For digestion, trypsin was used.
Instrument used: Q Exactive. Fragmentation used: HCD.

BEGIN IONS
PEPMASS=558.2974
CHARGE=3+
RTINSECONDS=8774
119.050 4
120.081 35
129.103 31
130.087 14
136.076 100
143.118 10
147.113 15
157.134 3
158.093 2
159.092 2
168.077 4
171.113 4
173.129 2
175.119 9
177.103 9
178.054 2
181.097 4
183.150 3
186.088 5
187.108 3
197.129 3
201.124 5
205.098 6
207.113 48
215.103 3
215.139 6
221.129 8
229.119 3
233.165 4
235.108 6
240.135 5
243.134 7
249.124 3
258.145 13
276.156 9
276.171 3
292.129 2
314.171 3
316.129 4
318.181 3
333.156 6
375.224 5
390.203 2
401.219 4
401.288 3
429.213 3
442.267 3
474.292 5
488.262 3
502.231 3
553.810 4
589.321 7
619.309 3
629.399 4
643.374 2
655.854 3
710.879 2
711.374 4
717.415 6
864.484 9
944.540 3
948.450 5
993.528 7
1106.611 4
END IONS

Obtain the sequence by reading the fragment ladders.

Precursor record: m/z 558.2974 | charge 3+ | neutral mass 1671.870 Da.

We read the y series from the C-terminus, starting from water plus a proton (19.018):
y1 147.113: +128.095 = K
y2 276.156: +129.043 = E
y3 375.224: +99.068 = V
y4 474.292: +99.068 = V
y5 589.321: +115.029 = D
y6 717.415: +128.094 = K
y7 864.484: +147.069 = F
y8 993.528: +129.044 = E
y9 1106.611: +113.083 = L/I
Step from the final y ion to the whole peptide (MH+): 566.27 = an unresolved gap

Result: <566.27>LEFKDVVEK, incomplete where a mass is shown. Read L as L or I.

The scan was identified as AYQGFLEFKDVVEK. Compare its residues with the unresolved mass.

AYQGF accounts for the 566.27 gap (calc. 566.249).
Calculated mass 1671.851 Da; observed 1671.870 Da.

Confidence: very likely
Peaks accounted for: 120.081 is immonium F, 129.103 is y1-H2O, 130.087 is y1-NH3, 136.076 is immonium Y, 147.113 is y1, 158.093 is int(QG-CO), 177.103 is int(GF-CO), 186.088 is int(QG), 187.108 is int(DV-CO), 201.124 is int(VE-CO), 205.098 is int(GF), 207.113 is a2, 215.103 is int(DV), 215.139 is int(LE-CO), 229.119 is int(VE), 235.108 is b2, 243.134 is int(LE), 258.145 is y2-H2O, 276.156 is y2, 276.171 is int(FK), 292.129 is int(YQ), 314.171 is int(DVV), 318.181 is int(GFL), 333.156 is int(QGF), 375.224 is y3, 390.203 is int(FLE), 442.267 is int(KDVV), 474.292 is y4, 488.262 is y8-H2O++, 553.810 is y9++, 589.321 is y5, 655.854 is y11++, 710.879 is y12-H2O++, 711.374 is y12-NH3++, 717.415 is y6, 864.484 is y7, 993.528 is y8, 1106.611 is y9